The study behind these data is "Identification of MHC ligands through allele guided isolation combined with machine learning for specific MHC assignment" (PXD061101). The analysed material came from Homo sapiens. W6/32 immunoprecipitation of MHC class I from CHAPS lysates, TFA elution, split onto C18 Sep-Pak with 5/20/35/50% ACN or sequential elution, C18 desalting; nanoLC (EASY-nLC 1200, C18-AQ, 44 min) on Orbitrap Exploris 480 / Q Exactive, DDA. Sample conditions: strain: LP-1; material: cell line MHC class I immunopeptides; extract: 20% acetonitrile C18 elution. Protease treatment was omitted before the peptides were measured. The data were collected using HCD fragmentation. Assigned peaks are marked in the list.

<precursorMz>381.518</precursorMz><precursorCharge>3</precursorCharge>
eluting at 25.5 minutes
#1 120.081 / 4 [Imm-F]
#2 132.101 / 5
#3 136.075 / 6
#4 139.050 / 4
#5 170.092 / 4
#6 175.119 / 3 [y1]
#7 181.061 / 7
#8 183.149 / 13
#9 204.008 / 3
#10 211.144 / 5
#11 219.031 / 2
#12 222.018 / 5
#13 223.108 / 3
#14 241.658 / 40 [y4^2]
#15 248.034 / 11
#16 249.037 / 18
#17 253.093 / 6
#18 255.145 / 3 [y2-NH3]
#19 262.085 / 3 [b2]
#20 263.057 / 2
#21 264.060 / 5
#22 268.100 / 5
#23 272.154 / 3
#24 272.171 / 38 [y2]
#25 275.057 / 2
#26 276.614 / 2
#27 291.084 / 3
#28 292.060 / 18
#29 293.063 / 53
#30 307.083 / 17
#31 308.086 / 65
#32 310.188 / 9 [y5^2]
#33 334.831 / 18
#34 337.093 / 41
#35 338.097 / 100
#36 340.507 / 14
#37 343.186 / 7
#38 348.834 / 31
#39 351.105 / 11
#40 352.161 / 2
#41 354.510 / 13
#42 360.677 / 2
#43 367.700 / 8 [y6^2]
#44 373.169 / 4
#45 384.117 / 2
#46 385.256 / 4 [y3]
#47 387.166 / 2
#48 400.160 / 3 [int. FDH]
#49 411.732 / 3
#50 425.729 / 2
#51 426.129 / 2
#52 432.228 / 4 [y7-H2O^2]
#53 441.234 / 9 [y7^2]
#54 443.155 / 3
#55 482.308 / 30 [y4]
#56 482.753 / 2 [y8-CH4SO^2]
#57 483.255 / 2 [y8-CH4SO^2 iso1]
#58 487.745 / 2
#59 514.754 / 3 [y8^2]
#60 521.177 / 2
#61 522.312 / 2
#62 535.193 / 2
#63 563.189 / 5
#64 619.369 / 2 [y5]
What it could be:
1. NM[Oxidation]FDHPIPR: 99%
Calculated monoisotopic mass: 1141.5339 Da; Intensity explained: 24%; Backbone bonds with an ion: 8 of 8; Source protein: Ubiquitin recognition factor in ER-associated degradation protein 1 (UFD1, Q92890); Position in protein: 5-13; Species: Homo sapiens; Neutral mass: 1141.532 Da; Order taken from the database: none